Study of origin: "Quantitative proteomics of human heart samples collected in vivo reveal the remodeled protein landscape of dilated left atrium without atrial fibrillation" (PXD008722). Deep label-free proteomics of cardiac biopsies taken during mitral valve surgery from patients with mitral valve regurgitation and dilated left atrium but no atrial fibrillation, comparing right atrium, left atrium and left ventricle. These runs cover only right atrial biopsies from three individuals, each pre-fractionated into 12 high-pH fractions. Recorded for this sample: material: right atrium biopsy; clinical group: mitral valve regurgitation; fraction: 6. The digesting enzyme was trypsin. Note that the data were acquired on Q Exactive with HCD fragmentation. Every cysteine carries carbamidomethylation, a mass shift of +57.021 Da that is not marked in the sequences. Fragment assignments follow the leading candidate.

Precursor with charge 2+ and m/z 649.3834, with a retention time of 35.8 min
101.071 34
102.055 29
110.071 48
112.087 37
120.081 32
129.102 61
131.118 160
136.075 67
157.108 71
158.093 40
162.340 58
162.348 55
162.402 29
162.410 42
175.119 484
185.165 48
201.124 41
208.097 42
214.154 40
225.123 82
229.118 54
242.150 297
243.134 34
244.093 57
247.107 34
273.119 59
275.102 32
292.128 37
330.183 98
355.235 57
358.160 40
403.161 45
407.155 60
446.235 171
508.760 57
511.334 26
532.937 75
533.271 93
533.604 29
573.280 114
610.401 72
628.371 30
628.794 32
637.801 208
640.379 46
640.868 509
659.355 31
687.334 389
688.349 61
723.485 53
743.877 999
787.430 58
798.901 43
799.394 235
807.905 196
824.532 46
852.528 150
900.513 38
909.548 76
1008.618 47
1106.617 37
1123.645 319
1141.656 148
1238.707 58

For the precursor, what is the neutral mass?
1296.752 Da. Working: subtract the proton mass 1.00728 from the m/z, then multiply by 2.

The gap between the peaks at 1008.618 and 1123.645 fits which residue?
The residue mass of aspartate (D) is 115.027, which matches the gap of 115.027.

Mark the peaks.
102.06 -> E immonium; 112.09 -> R-NH3 immonium; 157.11 -> y1-H2O; 158.09 -> y1-NH3; 175.12 -> y1; 242.15 -> internal GAL; 273.12 -> y2-NH3; 355.24 -> internal GALI; 446.24 -> y4; 511.33 -> b5; 610.40 -> b6; 640.38 -> precursor-H2O²⁺; 640.87 -> precursor-NH3²⁺; 723.49 -> b7; 787.43 -> y7; 824.53 -> a8; 852.53 -> b8; 900.51 -> y8; 909.55 -> b9; 1008.62 -> b10; 1106.62 -> b11-NH3; 1123.65 -> b11; 1141.66 -> y11

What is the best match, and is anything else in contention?
1. RGALIVLEGVDR	confident

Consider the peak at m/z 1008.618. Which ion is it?
The signal at m/z 1008.618 corresponds to b10, namely the first 10 residues (RGALIVLEGV), charge 1+.

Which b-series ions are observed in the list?
b5, b6, b7, b8, b9, b10 and b11.